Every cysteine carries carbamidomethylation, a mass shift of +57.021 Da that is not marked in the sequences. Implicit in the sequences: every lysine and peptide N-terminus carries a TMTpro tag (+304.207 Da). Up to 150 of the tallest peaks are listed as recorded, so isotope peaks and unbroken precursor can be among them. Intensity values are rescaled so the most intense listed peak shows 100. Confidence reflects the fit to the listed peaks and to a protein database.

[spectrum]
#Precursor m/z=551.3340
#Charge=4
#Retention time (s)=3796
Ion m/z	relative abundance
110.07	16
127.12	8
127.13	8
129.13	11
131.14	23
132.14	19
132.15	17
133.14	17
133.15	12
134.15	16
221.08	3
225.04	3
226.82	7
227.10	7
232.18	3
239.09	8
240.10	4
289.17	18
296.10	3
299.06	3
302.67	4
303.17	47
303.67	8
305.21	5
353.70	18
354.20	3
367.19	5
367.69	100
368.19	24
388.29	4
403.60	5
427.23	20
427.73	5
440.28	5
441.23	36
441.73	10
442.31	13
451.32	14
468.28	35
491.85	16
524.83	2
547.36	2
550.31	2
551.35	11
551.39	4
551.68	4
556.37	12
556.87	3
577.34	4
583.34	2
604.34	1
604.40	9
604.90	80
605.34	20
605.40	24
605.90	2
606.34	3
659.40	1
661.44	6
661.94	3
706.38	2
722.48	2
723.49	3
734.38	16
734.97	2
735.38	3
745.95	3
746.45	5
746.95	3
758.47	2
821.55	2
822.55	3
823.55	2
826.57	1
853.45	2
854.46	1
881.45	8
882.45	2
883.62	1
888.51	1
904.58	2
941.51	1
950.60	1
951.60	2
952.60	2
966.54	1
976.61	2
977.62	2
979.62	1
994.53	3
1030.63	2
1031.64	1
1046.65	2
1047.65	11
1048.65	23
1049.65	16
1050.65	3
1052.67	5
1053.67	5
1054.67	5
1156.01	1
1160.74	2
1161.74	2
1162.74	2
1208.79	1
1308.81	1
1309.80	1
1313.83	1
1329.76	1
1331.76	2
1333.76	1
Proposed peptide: YHEFLPEVKK
Probability correct: 99%
Elemental formula: C86[13C]21H167N17[15N]6O25 | Calculated mass: 2201.3030 Da | Mass error: +1.8 ppm | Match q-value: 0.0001 | From protein: Putative polyketide cyclase (Bd1923, Q6MLT2) | Order not shown by the fragments: none
Fragment annotation: {"451.32": "y1", "883.62": "y2", "442.31": "y2 2+", "491.85": "y3 2+", "556.37": "y4 2+", "1208.79": "y5", "604.90": "y5 2+", "403.60": "y5 3+", "661.44": "y6 2+", "734.97": "y7 2+", "468.28": "b1", "605.34": "b2", "303.17": "b2 2+", "734.38": "b3", "367.69": "b3 2+", "881.45": "b4", "441.23": "b4 2+", "994.53": "b5", "547.36": "y4-H2O 2+", "440.28": "a1", "577.34": "a2", "706.38": "a3", "853.45": "a4", "966.54": "a5", "227.10": "internal PE", "758.47": "internal PEVK", "110.07": "immonium H", "305.21": "intact tag", "127.12": "tag reporter", "127.13": "tag reporter", "129.13": "tag reporter", "131.14": "tag reporter", "132.14": "tag reporter", "132.15": "tag reporter", "133.14": "tag reporter", "133.15": "tag reporter", "134.15": "tag reporter", "303.67": "b2 2+ isotope", "368.19": "b3 2+ isotope", "441.73": "b4 2+ isotope", "556.87": "y4 2+ isotope", "605.40": "y5 2+ isotope", "605.90": "y5 2+ 2nd isotope", "606.34": "b2 isotope", "661.94": "y6 2+ isotope", "735.38": "b3 isotope", "854.46": "a4 isotope", "882.45": "b4 isotope"}

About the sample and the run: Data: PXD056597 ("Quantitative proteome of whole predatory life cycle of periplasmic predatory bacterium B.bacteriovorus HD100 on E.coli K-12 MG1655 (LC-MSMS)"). Organism: Bdellovibrio bacteriovorus HD100. Experimental condition: strain: HD100 and K-12 MG1655; material: cell pellet; genotype: wild type; medium: Ca/HEPES buffer. Proteins were digested with trypsin. Run on Orbitrap Fusion Lumos.